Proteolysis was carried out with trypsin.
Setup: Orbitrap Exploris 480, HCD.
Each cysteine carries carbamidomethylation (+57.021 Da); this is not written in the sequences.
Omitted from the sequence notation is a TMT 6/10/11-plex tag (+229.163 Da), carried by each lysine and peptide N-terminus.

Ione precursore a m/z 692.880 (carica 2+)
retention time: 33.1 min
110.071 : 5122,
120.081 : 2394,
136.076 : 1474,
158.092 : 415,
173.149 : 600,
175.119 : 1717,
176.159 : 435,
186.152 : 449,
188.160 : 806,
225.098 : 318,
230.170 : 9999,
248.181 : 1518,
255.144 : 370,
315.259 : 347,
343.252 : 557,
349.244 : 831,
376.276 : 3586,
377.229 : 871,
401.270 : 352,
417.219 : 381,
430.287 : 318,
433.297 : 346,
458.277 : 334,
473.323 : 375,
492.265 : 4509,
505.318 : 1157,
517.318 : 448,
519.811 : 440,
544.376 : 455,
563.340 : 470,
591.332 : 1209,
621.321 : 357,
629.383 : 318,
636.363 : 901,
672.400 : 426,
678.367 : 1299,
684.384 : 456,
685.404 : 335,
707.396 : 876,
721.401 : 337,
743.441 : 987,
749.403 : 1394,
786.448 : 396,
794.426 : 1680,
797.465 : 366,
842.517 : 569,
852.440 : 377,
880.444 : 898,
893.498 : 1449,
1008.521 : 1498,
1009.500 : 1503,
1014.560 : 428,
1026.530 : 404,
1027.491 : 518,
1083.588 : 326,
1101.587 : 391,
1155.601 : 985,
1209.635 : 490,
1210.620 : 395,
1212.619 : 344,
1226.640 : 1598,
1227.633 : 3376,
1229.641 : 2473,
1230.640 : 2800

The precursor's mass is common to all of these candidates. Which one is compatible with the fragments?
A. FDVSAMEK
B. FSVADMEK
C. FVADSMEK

Candidate A.

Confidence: 99%
Peak annotations:
ion	m/z
imm(F)	120.08
intact tag	230.17
a1	349.24
y1	376.28
b2	492.27
y2	505.32
a3	563.34
b3	591.33
y3	636.36
b4	678.37
y4	707.40
b5	749.40
y5	794.43
b6	880.44
y6	893.50
y7	1008.52